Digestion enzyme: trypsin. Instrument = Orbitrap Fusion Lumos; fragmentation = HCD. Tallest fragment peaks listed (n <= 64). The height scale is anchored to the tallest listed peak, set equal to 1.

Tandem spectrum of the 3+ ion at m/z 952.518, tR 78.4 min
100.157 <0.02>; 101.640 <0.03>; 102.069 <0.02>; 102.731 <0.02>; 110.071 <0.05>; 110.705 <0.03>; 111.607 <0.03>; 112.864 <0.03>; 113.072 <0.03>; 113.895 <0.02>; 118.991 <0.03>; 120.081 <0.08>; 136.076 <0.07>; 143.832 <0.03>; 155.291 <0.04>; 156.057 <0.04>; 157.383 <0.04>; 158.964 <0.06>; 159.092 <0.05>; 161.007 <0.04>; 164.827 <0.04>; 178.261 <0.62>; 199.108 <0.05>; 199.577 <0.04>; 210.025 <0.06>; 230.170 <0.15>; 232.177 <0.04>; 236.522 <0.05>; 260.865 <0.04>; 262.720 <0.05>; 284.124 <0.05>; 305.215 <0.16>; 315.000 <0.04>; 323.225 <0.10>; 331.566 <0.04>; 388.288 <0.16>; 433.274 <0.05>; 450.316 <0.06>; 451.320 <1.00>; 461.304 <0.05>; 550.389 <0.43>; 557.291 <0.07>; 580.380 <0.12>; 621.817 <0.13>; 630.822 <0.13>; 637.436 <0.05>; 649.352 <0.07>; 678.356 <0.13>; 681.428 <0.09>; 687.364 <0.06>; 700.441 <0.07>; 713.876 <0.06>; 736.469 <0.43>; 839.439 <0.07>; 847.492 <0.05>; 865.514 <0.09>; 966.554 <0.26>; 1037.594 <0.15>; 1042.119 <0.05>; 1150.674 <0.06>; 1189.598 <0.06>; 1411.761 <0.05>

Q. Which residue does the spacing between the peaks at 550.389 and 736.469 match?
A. A gap of 186.080 fits tryptophan (W), residue mass 186.079.

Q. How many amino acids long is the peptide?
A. Number of residues: 21.

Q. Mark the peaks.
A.
mz,ion
120.081,Imm-F
159.092,Imm-W
305.215,cleaved tag
451.320,y1
550.389,y2
580.380,b2
621.817,b9-H2O 2+
630.822,b9 2+
678.356,b10-H2O 2+
681.428,b3
687.364,b10 2+
713.876,b11-H2O 2+
736.469,y3
847.492,y4-H2O
865.514,y4
966.554,y5
1037.594,y6
1150.674,y7
1189.598,b8
1411.761,y10

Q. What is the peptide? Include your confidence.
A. FK[TMTpro]TFGC[Carbamidomethyl]GSAIASSSLATEWVK[TMTpro] (prob. 0.99)

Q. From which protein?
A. Iron-sulfur cluster assembly enzyme ISCU (Iscu, Q9D7P6), residues 91 to 111.